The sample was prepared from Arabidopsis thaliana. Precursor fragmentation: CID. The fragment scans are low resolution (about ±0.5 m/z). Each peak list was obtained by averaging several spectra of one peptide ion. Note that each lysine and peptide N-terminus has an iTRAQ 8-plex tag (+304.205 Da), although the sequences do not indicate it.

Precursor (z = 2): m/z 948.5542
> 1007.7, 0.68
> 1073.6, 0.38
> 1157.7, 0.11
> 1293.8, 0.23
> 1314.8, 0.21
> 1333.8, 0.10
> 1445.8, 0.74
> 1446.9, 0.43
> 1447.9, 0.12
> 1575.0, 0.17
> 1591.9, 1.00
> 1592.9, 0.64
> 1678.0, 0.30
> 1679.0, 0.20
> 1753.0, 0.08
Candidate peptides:
1) GLQNGDIATSAIK: 90%
Molecular formula: C68[13C]14H142N22[15N]2O26
Monoisotopic mass: 1895.0937 Da
Matched intensity: 52%
Organism: Arabidopsis thaliana
Stretches of unproven order: G1-Q3, N4-D6, I7-A8, T9-I12
Interpreted peaks: {"1007.7": "y7", "1073.6": "b8", "1157.7": "b9-17", "1293.8": "y10", "1314.8": "b11-18", "1445.8": "b12", "1446.9": "b12 M+1"}